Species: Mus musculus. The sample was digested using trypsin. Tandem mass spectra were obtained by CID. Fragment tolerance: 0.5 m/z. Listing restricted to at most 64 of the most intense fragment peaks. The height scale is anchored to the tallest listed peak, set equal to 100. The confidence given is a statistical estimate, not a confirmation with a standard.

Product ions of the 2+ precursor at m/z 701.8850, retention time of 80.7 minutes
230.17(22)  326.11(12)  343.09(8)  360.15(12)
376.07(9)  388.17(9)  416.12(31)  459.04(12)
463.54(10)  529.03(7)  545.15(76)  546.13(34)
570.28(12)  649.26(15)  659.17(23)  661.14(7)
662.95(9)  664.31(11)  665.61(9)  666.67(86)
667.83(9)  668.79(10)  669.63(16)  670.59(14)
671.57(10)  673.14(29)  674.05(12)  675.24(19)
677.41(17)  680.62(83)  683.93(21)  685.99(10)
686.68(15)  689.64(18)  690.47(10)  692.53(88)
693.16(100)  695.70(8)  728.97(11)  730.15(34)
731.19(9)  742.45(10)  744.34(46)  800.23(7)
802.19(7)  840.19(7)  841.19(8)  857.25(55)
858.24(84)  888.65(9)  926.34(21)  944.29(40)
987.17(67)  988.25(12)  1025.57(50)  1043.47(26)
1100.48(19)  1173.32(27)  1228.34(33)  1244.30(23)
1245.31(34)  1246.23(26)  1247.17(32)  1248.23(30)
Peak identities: 360.15 = y3 | 459.04 = y4 | 546.13 = y5 | 659.17 = y6 | 730.15 = y7 | 858.24 = y8 | 987.17 = y9 | 416.12 = b1 | 545.15 = b2 | 673.14 = b3 | 744.34 = b4 | 857.25 = b5 | 944.29 = b6 | 1043.47 = b7 | 1100.48 = b8 | 1228.34 = b9 | 529.03 = y5-NH3 | 841.19 = y8-NH3 | 926.34 = b6-H2O | 388.17 = a1 | 693.16 = prec-H2O²⁺ | 674.05 = b3 M+1 | 731.19 = y7 M+1 | 988.25 = y9 M+1
Match: (tmt)-WEQALSVGQR [0.99]
Mass error: -0.9 ppm
Cleavages seen: 9 of 9
Source protein: Mitoguardin 2 (Miga2, Q8BK03)
Residues: 191-200
Species: Mus musculus